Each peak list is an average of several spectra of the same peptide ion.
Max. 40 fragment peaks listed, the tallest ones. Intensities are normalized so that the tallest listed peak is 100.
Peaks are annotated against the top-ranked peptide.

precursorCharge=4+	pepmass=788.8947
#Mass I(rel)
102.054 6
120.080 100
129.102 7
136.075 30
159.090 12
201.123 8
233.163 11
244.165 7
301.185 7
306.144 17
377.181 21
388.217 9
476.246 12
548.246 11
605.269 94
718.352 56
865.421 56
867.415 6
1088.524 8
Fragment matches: 244.165 -> y2; 301.185 -> y3; 388.217 -> y4; 548.246 -> y5; 605.269 -> y6; 718.352 -> y7; 865.421 -> y8; 306.144 -> b3; 377.181 -> b4; 476.246 -> b5; 129.102 -> y1-H2O; 102.054 -> immonium E; 120.080 -> immonium F; 136.075 -> immonium Y
Proposed sequence: AAYAVVDDGKRTLDDVIEGADIFLGC[Carbamidomethyl]SGPK (prob. 90%)
Chemical formula: C137H218N36O47S
Matched intensity: 91%
Protein: NADP-dependent malic enzyme (maeB, P76558)
Residues: 238-267
Protein's organism: Escherichia coli
Order taken from the database: A1-Y3, V6-I22, P29-K30

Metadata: Taxon: Escherichia coli. The spectra were recorded with HCD fragmentation.